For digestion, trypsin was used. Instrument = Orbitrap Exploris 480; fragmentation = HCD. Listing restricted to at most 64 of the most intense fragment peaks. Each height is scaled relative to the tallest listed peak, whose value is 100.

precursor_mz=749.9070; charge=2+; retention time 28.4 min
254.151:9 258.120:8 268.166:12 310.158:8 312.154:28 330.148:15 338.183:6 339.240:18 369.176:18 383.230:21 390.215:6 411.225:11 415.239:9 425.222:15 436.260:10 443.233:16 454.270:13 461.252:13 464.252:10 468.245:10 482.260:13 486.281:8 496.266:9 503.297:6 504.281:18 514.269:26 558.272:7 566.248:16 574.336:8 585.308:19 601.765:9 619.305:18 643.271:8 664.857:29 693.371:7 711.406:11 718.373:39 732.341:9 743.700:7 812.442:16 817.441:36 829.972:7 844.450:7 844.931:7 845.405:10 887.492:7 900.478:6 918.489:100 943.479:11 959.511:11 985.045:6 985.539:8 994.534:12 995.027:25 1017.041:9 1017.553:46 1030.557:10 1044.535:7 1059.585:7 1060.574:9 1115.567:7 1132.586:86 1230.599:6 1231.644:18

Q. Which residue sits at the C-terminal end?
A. Arginine, R.

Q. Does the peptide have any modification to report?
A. Negative.

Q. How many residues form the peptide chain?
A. Residues: 14.

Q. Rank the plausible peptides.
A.
  LGPVDVTVVDSLER 99%

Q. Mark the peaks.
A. int GPV = 254.151 | b3 = 268.166 | int PVD = 312.154 | int GPVD = 369.176 | int PVDV = 411.225 | b5-18 = 464.252 | b5 = 482.260 | y4 = 504.281 | y5 = 619.305 | y12^2+ = 664.857 | y13^2+ = 693.371 | y6 = 718.373 | y7 = 817.441 | y8-18 = 900.478 | y8 = 918.489 | y9 = 1017.553 | y10-17 = 1115.567 | y10 = 1132.586 | y11 = 1231.644
Another precursor seems to contribute: GSIYHSHSFDATMTHIAGWK [z=3] - y3 = 390.215 | y4 = 461.252 | y5 = 574.336 | y7 = 812.442 | y8 = 943.479 | y9 = 1044.535 | y11 = 1230.599